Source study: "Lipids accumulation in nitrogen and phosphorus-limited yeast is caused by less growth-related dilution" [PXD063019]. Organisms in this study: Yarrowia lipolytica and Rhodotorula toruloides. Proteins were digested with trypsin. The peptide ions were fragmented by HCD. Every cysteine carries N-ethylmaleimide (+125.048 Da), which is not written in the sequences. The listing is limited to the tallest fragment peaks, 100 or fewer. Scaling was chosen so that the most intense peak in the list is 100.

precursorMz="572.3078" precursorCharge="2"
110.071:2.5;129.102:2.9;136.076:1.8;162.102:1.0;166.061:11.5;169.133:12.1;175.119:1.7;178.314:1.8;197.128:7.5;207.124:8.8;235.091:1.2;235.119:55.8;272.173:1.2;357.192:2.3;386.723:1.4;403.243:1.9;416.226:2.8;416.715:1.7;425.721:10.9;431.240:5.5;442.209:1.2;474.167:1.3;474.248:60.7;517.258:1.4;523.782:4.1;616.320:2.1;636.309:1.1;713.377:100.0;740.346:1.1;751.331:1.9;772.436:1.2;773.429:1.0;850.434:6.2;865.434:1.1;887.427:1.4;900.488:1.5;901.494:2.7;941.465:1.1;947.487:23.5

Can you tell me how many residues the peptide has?
It has 10 residues.

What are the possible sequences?
PVPHPVMNPR, very high, 99%

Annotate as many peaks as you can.
713.377 is y6 | 474.248 is y8(2+) | 235.119 is int(PH) | 947.487 is y8 | 169.133 is a2 | 425.721 is y7(2+) | 207.124 is int(PH-28) | 197.128 is b2 | 850.434 is y7 | 431.240 is b4 | 523.782 is y9(2+) | 110.071 is imm H | 357.192 is y6(2+) | 616.320 is y5 | 403.243 is a4 | 175.119 is y1 | 517.258 is y4 | 272.173 is y2 | 442.209 is int(PVMN)

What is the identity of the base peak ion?
m/z 713.377: y6, the last 6 residues (PVMNPR), charge 1+.

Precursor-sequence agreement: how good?
Error -0.7 ppm vs. calculated m/z 572.3082.

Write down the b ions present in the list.
b2 and b4.

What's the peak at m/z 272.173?
It is y2 at m/z 272.173: the last 2 residues (PR), charge 1+.